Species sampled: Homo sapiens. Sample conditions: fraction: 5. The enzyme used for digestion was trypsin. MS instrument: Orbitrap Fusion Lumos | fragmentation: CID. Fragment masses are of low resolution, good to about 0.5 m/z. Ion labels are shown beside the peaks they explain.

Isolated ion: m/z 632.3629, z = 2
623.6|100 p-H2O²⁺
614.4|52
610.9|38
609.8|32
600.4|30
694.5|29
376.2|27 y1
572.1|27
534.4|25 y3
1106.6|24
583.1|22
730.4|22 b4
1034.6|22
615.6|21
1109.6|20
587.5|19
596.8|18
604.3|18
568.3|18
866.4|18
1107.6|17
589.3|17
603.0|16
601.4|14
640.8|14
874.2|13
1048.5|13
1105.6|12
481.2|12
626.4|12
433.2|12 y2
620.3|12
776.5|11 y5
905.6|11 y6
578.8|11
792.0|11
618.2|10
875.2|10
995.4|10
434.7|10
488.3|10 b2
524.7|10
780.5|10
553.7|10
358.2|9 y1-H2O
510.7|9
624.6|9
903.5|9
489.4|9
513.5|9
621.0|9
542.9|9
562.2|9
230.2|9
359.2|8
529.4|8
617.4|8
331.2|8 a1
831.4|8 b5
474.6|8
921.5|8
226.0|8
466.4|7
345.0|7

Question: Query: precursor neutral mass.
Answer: 1262.711 Da; that is (m/z − 1.00728) times 2.

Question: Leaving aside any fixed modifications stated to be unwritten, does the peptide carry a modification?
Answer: Yes, namely a TMT 6/10/11-plex tag on the N-terminus and a TMT 6/10/11-plex tag on K7.

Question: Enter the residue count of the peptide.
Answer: Residues: 7.

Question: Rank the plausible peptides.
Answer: (+229.16)-EELETGK(+229.16)
Confidence: 0.98

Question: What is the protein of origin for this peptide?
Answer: Eukaryotic translation initiation factor 5B (EIF5B, O60841), residues 257 to 263.

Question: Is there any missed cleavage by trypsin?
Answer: Missed cleavages: none.